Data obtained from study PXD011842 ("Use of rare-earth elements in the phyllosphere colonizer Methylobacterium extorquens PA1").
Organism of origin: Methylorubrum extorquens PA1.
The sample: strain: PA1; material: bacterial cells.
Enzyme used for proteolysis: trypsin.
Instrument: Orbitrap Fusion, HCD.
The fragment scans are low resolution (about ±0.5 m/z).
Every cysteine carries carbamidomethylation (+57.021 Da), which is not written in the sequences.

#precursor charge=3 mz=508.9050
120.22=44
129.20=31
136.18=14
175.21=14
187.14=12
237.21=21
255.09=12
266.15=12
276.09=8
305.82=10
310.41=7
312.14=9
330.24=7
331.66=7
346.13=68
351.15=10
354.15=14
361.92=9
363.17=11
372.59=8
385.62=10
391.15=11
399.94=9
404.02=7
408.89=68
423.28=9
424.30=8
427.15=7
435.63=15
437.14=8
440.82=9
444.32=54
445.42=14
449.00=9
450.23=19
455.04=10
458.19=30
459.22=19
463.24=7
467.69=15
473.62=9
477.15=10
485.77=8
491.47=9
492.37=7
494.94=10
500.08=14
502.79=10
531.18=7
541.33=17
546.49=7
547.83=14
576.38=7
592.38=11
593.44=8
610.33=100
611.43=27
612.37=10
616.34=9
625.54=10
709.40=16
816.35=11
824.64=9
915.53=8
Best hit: FKHQCDVTYGNR, 99%
PTMs: only the fixed ones; Theoretical neutral mass: 1523.6939 Da; Precursor error: -0.5 ppm; Matched intensity: 45%; Bond coverage: 7 of 11; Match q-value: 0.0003; Observed mass: 1523.693 Da
Peak labels:
175.21 y1
346.13 y3
610.33 y5
709.40 y6
625.54 y10++
276.09 b2
541.33 b4
351.15 b5++
816.35 b6
408.89 b6++
915.53 b7
458.19 b7++
305.82 y5++ or b7+++
120.22 F immonium
136.18 Y immonium
611.43 y5 iso1